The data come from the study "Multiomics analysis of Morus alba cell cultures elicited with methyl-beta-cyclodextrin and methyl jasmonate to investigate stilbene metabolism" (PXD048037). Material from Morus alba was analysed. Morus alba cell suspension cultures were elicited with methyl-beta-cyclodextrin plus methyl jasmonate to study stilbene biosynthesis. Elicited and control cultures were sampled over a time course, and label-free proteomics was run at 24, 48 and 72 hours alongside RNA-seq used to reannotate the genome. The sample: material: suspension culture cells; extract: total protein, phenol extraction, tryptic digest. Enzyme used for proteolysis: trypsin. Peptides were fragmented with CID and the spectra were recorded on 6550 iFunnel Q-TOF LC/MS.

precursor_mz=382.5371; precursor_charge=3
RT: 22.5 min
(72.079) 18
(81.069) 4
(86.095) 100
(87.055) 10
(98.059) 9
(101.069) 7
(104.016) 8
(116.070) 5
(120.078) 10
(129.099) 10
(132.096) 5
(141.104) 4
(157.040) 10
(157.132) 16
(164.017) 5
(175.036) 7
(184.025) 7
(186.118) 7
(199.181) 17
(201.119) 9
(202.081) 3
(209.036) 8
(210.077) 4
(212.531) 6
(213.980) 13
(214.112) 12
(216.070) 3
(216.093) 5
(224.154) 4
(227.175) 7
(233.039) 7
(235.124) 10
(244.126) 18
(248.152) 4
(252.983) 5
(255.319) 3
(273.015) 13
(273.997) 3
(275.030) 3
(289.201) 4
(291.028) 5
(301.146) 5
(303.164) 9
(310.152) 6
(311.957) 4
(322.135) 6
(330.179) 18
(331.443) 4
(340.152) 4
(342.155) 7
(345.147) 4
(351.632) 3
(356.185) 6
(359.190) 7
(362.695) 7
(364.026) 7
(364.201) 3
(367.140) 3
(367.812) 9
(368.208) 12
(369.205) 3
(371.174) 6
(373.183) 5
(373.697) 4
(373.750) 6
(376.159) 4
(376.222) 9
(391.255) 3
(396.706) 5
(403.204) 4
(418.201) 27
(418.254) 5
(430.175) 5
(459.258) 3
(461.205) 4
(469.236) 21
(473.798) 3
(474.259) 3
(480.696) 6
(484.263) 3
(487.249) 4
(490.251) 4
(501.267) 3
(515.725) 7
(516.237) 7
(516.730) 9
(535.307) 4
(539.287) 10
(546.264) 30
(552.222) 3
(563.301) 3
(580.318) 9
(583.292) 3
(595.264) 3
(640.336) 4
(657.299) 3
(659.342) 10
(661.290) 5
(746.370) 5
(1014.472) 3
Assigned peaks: 418.201 -> y3 +NER | 546.264 -> y5 +GA | 659.342 -> y6 +L | 330.179 -> y6++ | 746.370 -> y7 +S | 373.697 -> y7++ | 301.146 -> b3 +VSN | 487.249 -> b5 +VS | 469.236 -> b5-H2O | 640.336 -> b7-NH3 | 72.079 -> immonium V | 86.095 -> immonium L/I | 87.055 -> immonium N
Possible sequences:
  VSNVSLGANER [0.95]
Monoisotopic mass: 1144.5836 Da
Precursor mass error: +5.1 ppm
Matched intensity: 32%
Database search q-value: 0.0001
Protein: Protein vip1 (L484_017758, W9RDT5)
Neutral mass: 1144.589 Da
Order not fixed by the main ion series: V1-N3, G7-A8, N9-R11